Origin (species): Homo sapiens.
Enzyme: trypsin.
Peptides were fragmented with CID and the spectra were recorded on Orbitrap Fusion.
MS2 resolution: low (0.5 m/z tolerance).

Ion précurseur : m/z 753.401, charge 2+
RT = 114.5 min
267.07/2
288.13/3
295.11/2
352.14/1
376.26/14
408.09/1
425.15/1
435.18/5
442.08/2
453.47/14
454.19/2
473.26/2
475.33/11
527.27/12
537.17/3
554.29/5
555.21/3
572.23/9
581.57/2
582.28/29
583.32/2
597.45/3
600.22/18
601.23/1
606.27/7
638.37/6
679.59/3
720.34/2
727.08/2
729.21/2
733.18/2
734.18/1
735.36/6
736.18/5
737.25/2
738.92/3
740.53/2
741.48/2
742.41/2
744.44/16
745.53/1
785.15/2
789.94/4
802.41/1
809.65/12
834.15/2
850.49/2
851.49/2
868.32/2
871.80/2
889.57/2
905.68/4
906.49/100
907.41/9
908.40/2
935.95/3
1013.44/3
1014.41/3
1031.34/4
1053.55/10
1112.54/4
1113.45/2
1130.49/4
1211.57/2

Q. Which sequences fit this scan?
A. FFGTFPGNYVK(tmt) (near certain)

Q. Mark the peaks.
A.
906.49 y6
582.28 b5-18
600.22 b5
744.44 precursor-18^2+
376.26 y1
527.27 y7^2+
475.33 y2
1053.55 y7
572.23 a5
907.41 y6 iso1
606.27 y9^2+
638.37 y3
735.36 y4-17
435.18 b4-18
1130.49 b10
1031.34 b9
1112.54 b10-18
1014.41 b9-17
1013.44 b9-18
1211.57 y9
868.32 b8
583.32 b5-18 iso1
601.23 b5 iso1